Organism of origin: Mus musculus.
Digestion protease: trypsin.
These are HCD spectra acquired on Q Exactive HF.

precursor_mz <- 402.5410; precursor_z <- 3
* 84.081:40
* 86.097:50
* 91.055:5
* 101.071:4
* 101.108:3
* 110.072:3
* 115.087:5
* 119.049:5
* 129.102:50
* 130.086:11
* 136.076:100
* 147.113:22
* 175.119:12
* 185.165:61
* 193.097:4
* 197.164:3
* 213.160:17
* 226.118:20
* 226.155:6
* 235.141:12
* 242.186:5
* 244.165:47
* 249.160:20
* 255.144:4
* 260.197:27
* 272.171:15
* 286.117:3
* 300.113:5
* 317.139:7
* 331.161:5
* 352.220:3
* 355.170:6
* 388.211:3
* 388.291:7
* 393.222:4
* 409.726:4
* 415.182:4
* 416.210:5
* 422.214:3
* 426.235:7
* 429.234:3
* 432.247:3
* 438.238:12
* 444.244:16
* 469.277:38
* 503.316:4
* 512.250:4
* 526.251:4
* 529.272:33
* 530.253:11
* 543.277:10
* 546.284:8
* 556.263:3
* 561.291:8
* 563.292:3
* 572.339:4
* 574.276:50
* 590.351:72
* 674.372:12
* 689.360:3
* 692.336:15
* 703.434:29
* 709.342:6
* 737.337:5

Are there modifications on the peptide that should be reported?
Affirmative: carbamidomethylation on C1.

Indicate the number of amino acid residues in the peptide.
10 residues.

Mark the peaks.
136.076 is imm Y; 574.276 is b5; 129.102 is y1-H2O; 244.165 is y2; 84.081 is imm K-NH3; 469.277 is y4; 147.113 is y1; 235.141 is y4++; 530.253 is b9++; 130.086 is y1-NH3; 546.284 is a5; 317.139 is b2; 226.155 is y2-H2O; 709.342 is a6; 300.113 is b2-NH3; 416.210 is b3; 737.337 is b6; 101.071 is imm Q; 556.263 is b5-H2O; 689.360 is y6; 388.211 is a3; 101.108 is imm K

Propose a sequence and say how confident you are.
#1 C[Carbamidomethyl]RVTGYPQPK, very strong, 99%
Likely also present: VLSDKLK (2+, m/z 401.75): 213.160 is b2; 260.197 is y2; 388.291 is y3; 503.316 is y4; 590.351 is y5; 703.434 is y6